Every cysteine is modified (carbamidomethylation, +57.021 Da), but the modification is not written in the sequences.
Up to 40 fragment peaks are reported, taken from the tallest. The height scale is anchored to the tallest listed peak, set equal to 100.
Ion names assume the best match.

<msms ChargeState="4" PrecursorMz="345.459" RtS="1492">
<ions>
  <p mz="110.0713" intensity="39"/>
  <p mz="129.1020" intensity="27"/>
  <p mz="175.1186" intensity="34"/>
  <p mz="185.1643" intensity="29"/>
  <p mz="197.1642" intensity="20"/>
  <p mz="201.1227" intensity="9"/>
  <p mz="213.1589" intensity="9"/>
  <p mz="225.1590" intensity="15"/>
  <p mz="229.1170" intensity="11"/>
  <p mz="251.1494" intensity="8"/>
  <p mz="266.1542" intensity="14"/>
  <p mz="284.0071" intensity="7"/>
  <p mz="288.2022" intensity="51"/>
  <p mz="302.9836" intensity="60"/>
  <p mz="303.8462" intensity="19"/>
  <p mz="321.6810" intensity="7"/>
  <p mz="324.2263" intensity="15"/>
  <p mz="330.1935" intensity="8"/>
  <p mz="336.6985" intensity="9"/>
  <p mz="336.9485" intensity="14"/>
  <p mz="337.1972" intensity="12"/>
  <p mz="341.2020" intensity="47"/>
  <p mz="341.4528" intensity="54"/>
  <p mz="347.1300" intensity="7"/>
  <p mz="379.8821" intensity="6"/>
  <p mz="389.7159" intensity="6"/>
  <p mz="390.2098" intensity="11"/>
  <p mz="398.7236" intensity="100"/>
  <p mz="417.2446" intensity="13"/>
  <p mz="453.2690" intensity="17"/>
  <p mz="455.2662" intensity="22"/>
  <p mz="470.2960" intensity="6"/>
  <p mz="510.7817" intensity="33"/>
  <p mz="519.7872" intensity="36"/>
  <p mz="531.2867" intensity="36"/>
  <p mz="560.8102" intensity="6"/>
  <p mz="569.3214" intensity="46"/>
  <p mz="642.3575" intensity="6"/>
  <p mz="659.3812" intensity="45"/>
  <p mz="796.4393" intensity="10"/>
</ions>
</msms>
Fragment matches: y1 +R 175.12, y2 +L 288.20, y3 +E 417.24, y4 +N 531.29, y5 +K 659.38, y5^2 330.19, y6 +H 796.44, y6^2 398.72, y6^3 266.15, y7^2 +I 455.27, y7^3 303.85, y8^2 +E 519.79, y9^2 +V 569.32, y9^3 379.88, b4 470.30, y5-NH3 642.36, y5-NH3^2 321.68, y6-H2O^2 389.72, y6-NH3^2 390.21, y8-H2O^2 510.78, y9-NH3^2 560.81, b2-NH3 225.16, b3-NH3 324.23, b4-NH3 453.27, precursor-NH3^4 341.20, IV-CO internal 185.16, VE-CO internal 201.12, IV internal 213.16, VE internal 229.12, IH internal 251.15, H immonium 110.07, precursor-NH3^4 iso1 341.45
Top hit: KIVEIHKNELR 99%
PTMs: none | Formula: C61H107N19O17 | Monoisotopic mass: 1377.8092 Da | Intensity explained: 83% | Bonds covered: 9 of 10 | Taxon: Homo sapiens | Observed mass: 1377.807 Da

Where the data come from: The sample analysed here came from Homo sapiens. The protease here was trypsin. Method used for fragmentation: HCD.